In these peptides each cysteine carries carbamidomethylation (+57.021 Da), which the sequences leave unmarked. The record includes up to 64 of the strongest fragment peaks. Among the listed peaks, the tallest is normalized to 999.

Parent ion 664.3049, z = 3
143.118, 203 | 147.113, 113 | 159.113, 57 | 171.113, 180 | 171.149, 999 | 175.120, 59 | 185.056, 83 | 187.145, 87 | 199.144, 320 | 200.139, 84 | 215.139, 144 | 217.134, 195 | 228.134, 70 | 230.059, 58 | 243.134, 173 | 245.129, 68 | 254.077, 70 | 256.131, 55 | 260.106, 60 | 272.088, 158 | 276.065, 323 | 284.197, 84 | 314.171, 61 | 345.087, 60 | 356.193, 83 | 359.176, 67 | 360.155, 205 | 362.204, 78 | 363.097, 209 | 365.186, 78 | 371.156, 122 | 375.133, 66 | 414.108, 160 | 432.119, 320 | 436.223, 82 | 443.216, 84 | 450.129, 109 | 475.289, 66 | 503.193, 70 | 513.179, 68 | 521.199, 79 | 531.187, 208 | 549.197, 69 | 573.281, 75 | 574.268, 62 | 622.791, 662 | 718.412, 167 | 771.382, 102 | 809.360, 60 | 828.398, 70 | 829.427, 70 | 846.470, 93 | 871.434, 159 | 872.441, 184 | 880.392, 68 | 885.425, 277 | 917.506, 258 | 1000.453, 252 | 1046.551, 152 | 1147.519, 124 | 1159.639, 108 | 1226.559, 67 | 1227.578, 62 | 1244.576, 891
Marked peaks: y1 at 147.11 | a2 at 171.15 | b2 at 199.14 | internal PF-CO at 217.13 | internal PF at 245.13 | internal GPT at 256.13 | internal VC at 260.11 | internal CD at 276.07 | internal CDS-H2O at 345.09 | b3 at 359.18 | internal PFD at 360.16 | internal CDS at 363.10 | y3 at 365.19 | internal VCD at 375.13 | y4 at 436.22 | y9^2+ at 443.22 | internal CDSS at 450.13 | y5 at 573.28 | y11^2+ at 574.27 | y12^2+ at 622.79 | y7 at 771.38 | y8 at 828.40 | y9 at 885.43 | y10 at 1000.45 | y11 at 1147.52 | y12-H2O at 1226.56 | y12 at 1244.58
Peptide call: VVCDSSVPFDGGPTHASMK, probability 99%
Precursor error: +0.2 ppm
Bonds covered: 12 of 18
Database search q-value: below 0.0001
Source protein: Capsule polysaccharide biosynthesis (Pden_3555, A1B7Y1)
Taxon: Paracoccus denitrificans
Measured neutral mass: 1989.893 Da
Order not shown by the fragments: D4-V7, P13-T14, S17-M18

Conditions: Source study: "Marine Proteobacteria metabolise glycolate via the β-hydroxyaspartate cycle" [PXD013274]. This one is from Paracoccus denitrificans PD1222. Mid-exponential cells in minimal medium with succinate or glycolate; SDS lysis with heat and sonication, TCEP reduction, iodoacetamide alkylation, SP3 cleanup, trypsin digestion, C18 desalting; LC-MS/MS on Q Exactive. The sample: strain: PD1222; material: cells; time: mid-exponential phase; extract: SDS lysate, tryptic peptides (SP3). Protein cleavage by trypsin. Instrument: Q Exactive.